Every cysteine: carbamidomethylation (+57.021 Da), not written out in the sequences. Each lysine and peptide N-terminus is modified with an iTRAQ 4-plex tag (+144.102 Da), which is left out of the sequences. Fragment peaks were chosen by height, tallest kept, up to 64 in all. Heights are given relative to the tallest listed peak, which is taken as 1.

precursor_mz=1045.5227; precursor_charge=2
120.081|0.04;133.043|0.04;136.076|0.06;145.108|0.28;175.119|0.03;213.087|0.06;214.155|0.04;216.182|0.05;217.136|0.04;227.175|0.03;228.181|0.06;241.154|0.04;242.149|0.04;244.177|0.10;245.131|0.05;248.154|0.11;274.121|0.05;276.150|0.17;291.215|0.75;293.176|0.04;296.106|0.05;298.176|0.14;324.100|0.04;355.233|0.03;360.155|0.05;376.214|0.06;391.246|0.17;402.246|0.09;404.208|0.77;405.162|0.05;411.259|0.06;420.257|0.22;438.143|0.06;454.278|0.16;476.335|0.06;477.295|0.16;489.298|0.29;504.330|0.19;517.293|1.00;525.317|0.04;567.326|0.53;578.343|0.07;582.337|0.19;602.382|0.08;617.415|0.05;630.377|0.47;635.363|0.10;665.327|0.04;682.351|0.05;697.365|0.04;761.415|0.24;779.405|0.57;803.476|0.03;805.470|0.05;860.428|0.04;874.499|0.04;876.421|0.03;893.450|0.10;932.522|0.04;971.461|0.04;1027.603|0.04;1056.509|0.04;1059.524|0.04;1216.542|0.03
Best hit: MQLIMLCYNPDFEK, 99%
Modifications: only the fixed ones
Molecular formula: C88[13C]6H148N20[15N]2O25S3
Explained intensity: 76%
Backbone bonds with an ion: 13 of 13
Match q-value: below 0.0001
Species: Mus musculus
Order taken from the database: none
Explained peaks:
120.08  F immonium
133.04  C(cam) immonium
136.08  Y immonium
145.11  tag ion
213.09  int. PD
214.16  int. QL-CO
217.14  int. IM-CO
227.18  int. LI
242.15  int. QL
245.13  int. IM
248.15  a1
274.12  int. LC
276.15  b1
291.22  y1
296.11  int. CY-CO
324.10  int. CY
355.23  int. QLI
360.16  int. PDF
376.21  a2
402.25  y2-H2O
404.21  b2
405.16  int. MLC
420.26  y2
438.14  int. CYN
489.30  a3
517.29  b3
567.33  y3
602.38  a4
630.38  b4
682.35  y4
761.42  b5
779.41  y5
874.50  b6
876.42  y6-NH3
893.45  y6
1056.51  y7
1216.54  y8

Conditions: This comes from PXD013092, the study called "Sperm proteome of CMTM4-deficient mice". Sample species: Mus musculus. The protease here was trypsin. The peptides were measured on Q Exactive.